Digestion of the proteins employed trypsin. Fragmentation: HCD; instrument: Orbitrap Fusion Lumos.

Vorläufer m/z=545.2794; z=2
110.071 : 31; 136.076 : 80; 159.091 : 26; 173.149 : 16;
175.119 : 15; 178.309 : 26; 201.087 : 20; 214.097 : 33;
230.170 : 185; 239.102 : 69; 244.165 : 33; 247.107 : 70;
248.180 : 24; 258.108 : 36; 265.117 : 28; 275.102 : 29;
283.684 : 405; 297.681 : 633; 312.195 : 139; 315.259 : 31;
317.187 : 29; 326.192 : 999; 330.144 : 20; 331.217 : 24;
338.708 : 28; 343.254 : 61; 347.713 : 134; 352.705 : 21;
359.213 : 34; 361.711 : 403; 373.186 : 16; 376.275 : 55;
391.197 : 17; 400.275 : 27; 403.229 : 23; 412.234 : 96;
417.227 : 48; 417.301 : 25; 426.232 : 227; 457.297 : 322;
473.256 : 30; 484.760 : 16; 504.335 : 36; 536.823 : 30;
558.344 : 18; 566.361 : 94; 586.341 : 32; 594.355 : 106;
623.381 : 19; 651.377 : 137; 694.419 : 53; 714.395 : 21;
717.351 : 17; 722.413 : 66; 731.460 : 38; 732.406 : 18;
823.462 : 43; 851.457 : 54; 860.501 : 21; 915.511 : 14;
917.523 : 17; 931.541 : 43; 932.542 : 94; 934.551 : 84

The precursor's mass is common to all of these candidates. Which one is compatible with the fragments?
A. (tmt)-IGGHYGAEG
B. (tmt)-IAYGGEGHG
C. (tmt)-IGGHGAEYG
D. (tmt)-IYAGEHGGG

The answer is C. Count the b and y ions that match: 5 for A, 1 for B, 12 for C and 1 for D.

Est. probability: 99%
Marked peaks: 110.071 [Imm-H], 136.076 [Imm-Y], 201.087 [int(AE)], 230.170 [tag ion], 239.102 [y2], 258.108 [int(GAE)], 297.681 [b4²⁺], 315.259 [a1], 317.187 [b5-H2O²⁺], 326.192 [b5²⁺], 343.254 [b1], 352.705 [b6-H2O²⁺], 361.711 [b6²⁺], 400.275 [b2], 417.227 [b7-H2O²⁺], 426.232 [b7²⁺], 457.297 [b3], 566.361 [a4], 594.355 [b4], 623.381 [a5], 651.377 [b5], 694.419 [a6], 722.413 [b6], 823.462 [a7], 851.457 [b7]